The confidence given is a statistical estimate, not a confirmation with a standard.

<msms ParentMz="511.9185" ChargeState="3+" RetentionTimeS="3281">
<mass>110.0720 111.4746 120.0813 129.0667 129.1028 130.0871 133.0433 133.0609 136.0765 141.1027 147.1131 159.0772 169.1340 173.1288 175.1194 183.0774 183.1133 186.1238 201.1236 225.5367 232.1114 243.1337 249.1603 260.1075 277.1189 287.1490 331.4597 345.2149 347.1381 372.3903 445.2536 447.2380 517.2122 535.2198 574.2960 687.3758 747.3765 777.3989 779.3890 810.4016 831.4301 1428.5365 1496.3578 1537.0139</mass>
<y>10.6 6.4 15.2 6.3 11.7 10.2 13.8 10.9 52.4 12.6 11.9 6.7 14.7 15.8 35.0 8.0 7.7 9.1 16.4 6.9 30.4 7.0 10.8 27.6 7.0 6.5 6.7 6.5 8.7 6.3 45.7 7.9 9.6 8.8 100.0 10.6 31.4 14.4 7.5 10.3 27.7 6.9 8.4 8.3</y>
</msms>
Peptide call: C[+57.0215]VSSTPAGSIEAQAR (99%)
Chemical formula: C61H104N20O24S
Explained intensity: 53%
Neutral mass: 1532.734 Da
Order not shown by the fragments: C1-V2, S4-T5, P6-A7, G8-S9, A12-A14
Fragment annotation: 175.1194 = y1, 445.2536 = y4, 574.2960 = y5, 687.3758 = y6, 831.4301 = y8, 260.1075 = b2, 347.1381 = b3, 535.2198 = b5, 517.2122 = b5-18, 133.0433 = a1, 232.1114 = a2, 129.0667 = int. AG, 173.1288 = int. SI-28, 183.1133 = int. SI-18, 201.1236 = int. SI, 243.1337 = int. IE

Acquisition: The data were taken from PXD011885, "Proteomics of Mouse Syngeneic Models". Derived from Mus musculus. Ten commonly used mouse syngeneic tumor models were characterised by proteomics, alongside genomics and transcriptomics, to compare them with human tumors for immuno-oncology model selection. Cells grown in vitro and tumors grown in immunocompetent strain-matched mice were split into membrane-enriched and soluble fractions. These runs are membrane fractions, one per model. Experimental condition: strain: F9; tumor type: teratocarcinoma; extract: membrane-enriched fraction. The proteins underwent trypsin digestion. Fragmentation was carried out by HCD, with Q Exactive as the instrument.